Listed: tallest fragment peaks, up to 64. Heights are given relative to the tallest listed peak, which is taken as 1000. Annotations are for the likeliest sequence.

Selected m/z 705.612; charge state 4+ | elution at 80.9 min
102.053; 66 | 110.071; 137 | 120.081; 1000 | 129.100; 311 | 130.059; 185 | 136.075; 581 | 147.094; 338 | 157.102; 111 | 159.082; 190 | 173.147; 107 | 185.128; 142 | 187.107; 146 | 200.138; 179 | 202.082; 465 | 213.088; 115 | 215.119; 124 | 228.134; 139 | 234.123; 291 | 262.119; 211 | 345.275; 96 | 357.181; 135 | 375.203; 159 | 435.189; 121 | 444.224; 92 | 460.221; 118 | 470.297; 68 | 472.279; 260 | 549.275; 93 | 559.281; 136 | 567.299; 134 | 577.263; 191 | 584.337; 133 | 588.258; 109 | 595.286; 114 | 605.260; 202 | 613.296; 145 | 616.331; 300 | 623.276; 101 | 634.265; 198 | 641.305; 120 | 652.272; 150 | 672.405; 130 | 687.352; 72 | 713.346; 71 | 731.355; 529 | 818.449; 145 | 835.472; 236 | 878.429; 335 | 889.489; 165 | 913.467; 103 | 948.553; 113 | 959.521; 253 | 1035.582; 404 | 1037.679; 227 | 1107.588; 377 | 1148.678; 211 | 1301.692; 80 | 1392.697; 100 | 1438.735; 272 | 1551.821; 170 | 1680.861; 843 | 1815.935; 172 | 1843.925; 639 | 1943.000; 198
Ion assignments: 472.28 [y4], 616.33 [y6], 470.30 [b4], 584.34 [b5], 1438.74 [b13], 1551.82 [b14], 1680.86 [b15], 1843.93 [b16], 1943.00 [b17], 713.35 [y7-NH3], 357.18 [y7-NH3(2+)], 913.47 [b16-H2O(2+)], 1815.94 [a16], 110.07 [immonium H], 120.08 [immonium F], 136.08 [immonium Y]
Call: IKLDNPSGSLEFHLEYVFNGSPDIK, highly likely
PTMs: none
Molecular formula: C129H195N31O40
Monoisotopic mass: 2818.4178 Da
Intensity explained: 37%
Backbone bonds with an ion: 9 of 24
Measured neutral mass: 2818.419 Da
Order taken from the database: I1-D4, P6-H13, F18-N19, G20-S21, P22-K25

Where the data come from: Digestion: trypsin.